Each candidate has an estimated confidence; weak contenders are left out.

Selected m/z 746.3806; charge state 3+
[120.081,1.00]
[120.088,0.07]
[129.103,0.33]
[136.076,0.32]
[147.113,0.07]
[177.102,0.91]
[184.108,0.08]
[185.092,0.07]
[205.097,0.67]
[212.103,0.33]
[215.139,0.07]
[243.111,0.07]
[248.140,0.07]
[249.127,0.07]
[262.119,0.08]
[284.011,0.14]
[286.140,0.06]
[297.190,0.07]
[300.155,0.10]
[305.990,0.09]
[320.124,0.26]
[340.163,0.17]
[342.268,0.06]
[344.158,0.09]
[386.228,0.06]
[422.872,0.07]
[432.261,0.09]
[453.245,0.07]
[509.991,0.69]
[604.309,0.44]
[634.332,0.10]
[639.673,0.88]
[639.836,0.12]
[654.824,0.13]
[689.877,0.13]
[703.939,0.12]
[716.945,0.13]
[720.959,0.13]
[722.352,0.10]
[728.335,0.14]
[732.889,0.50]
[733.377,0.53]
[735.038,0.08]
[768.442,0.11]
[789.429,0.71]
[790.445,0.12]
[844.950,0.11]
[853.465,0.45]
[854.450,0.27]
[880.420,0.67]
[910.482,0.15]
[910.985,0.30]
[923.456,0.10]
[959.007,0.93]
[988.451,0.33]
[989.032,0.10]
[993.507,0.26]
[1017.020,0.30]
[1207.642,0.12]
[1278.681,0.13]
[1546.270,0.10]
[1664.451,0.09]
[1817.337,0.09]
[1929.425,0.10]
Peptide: GFDPNQLSVATLLFEGDREK via the M+1 peak
Estimated confidence: 90%
Close rivals: n/a
Calculated mass: 2235.1172 Da
Bonds covered: 13 of 19
Protein match: Alkyldihydroxyacetonephosphate synthase, peroxisomal (AGPS, O00116)
Organism: Homo sapiens
Observed mass: 2236.120 Da (M+1 peak)
Peak labels: 120.08: F immonium, 129.10: y1-H2O, 147.11: y1, 177.10: a2, 184.11: int(PN-CO), 205.10: b2, 212.10: int(PN), 215.14: int(TL), 243.11: int(NQ), 320.12: b3, 340.16: int(PNQ), 432.26: y3, 453.25: int(PNQL), 604.31: y5, 639.67: y17³⁺, 639.84: y11²⁺, 732.89: y13²⁺, 789.43: y14²⁺, 844.95: y15-NH3²⁺, 853.47: y15²⁺, 880.42: y7, 910.48: y16²⁺, 910.99: y16²⁺ iso1, 959.01: y17²⁺, 993.51: y8, 1207.64: y10, 1278.68: y11

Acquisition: Origin (species): Homo sapiens. The digest was prepared with trypsin. Dissociation method: HCD.